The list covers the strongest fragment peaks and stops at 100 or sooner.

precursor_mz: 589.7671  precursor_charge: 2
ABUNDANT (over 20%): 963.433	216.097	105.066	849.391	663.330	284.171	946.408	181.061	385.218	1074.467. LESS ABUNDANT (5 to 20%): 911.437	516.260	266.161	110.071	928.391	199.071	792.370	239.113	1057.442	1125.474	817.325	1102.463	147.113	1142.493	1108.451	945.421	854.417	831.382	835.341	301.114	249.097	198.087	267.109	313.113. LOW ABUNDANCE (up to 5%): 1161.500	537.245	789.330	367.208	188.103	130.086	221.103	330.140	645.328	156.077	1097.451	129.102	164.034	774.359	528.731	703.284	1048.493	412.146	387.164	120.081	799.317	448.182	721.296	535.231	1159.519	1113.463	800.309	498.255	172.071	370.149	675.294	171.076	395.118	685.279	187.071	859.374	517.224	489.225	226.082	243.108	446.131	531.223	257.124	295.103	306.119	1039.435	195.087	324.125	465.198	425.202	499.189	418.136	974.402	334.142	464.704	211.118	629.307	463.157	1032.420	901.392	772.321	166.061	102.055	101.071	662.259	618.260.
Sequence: SQNGEFMTHK
Confidence: confident
Formula: C49H75N15O17S
Theoretical neutral mass: 1177.5186 Da
Backbone bonds with an ion: 8 of 9
Measured neutral mass: 1177.520 Da
Matched peaks: y8 (963.433), b2 (216.097), y7 (849.391), y5 (663.330), y2 (284.171), y8-NH3 (946.408), y3 (385.218), y9-NH3 (1074.467), y4 (516.260), y2-H2O (266.161), imm. H (110.071), b2-NH3 (199.071), y6 (792.370), int. TH (239.113), y1 (147.113), y8-H2O (945.421), y7-H2O (831.382), int. NGE (301.114), b2-H2O (198.087), b3-NH3 (313.113), y9-H2O²⁺ (537.245), y3-H2O (367.208), a2 (188.103), y1-NH3 (130.086), int. TH-H2O (221.103), b3 (330.140), y1-H2O (129.102), y6-H2O (774.359), b4 (387.164), imm. F (120.081), int. NGEF (448.182), int. NG (172.071), int. GE (187.071), int. FMTH (517.224), int. QN (243.108), y7²⁺ (425.202), int. GEF (334.142), int. TH-CO (211.118), b9 (1032.420), imm. E (102.055), imm. Q (101.071)

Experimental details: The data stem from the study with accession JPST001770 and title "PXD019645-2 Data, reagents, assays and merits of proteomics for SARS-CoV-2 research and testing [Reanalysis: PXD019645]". Digestion: trypsin. Spectra were acquired on Orbitrap Fusion Lumos.